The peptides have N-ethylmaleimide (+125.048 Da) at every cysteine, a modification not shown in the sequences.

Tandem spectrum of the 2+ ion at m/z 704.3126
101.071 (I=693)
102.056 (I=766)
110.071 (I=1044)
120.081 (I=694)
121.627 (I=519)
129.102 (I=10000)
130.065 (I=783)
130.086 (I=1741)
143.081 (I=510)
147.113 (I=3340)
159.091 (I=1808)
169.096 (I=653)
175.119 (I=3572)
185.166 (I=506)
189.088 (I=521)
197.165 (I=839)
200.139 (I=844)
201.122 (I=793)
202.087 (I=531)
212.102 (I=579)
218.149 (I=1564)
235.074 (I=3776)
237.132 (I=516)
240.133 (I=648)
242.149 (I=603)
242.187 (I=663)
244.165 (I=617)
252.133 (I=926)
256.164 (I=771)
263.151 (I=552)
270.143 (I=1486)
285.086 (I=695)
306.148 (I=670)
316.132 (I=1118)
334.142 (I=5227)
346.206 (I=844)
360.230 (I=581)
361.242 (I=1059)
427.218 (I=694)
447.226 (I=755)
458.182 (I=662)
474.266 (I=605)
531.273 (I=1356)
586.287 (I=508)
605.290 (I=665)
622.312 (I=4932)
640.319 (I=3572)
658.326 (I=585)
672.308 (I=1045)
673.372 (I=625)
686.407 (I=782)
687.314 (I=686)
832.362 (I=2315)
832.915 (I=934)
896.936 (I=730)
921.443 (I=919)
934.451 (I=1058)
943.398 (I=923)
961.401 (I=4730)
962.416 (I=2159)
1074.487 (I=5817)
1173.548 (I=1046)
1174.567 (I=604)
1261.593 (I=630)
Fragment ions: 175.119: y1 +R, 531.273: y3 +CK, 832.362: y6 +EGD, 961.401: y7 +E, 1074.487: y8 +I, 1173.548: y9 +V, 235.074: b2 +M[Oxidation]S, 334.142: b3 +V, 447.226: b4 +I, 943.398: y7-H2O, 270.143: b3-CH4SO, 316.132: b3-H2O, 306.148: a3, 102.056: immonium E
Top hit: M[Oxidation]SVIEEGDCKR
Match confidence: confident
Other contenders: none
Formula: C56H94N16O22S2
Mass error: -4.5 ppm
Bond coverage: 6 of 10
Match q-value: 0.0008
From protein: Glycogen phosphorylase, brain form (Pygb, P53534)
Protein's organism: Rattus norvegicus
Neutral mass: 1406.611 Da

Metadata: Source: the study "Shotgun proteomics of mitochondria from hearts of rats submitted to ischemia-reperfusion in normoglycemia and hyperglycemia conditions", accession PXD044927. Sample: Rattus norvegicus. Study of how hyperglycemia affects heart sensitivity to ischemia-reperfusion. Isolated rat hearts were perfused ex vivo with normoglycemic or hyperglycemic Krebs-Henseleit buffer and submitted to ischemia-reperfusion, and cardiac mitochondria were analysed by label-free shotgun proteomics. Conditions of this sample: material: cardiac mitochondria; treatment: ex vivo ischemia-reperfusion; medium: hyperglycemic Krebs-Henseleit buffer. enzyme=trypsin. The instrument used was Q Exactive HF.